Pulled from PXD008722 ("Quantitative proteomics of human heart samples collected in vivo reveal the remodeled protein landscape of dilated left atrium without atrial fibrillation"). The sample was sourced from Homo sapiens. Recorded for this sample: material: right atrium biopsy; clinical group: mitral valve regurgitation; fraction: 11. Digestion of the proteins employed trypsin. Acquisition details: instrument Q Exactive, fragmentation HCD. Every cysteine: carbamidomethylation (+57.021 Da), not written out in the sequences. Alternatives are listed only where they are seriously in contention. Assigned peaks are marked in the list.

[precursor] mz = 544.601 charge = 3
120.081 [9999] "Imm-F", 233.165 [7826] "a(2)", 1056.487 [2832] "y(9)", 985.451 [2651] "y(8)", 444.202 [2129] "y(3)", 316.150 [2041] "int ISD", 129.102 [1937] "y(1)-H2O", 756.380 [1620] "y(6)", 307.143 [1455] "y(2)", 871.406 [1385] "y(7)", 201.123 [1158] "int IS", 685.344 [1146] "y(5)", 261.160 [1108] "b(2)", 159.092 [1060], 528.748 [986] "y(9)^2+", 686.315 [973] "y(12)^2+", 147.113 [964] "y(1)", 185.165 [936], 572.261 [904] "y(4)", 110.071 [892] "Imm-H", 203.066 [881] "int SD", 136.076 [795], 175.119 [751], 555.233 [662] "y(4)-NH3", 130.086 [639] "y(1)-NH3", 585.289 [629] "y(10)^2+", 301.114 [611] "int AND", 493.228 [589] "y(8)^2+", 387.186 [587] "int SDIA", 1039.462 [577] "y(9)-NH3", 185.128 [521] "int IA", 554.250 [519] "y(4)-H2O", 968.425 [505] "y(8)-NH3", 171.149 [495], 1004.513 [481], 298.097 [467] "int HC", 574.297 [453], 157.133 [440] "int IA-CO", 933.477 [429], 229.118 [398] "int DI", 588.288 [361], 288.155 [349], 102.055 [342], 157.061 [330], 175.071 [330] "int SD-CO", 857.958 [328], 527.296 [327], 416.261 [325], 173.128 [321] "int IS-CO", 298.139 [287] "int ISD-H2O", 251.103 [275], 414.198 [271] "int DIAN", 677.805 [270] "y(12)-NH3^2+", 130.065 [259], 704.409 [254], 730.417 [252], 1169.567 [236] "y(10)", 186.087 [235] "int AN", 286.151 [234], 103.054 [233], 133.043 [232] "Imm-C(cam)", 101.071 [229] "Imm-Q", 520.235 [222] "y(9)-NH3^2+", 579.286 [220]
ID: FISDIANDALQHCK, 99%
Modified residues: only the fixed ones | Molecular formula: C70H110N20O23S | Calculated mass: 1630.7773 Da | Explained intensity: 85% | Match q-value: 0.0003 | Source protein: Transcription initiation factor TFIID subunit 10 (TAF10, Q12962) | Order not fixed by the main ion series: F1-I2, S3-D4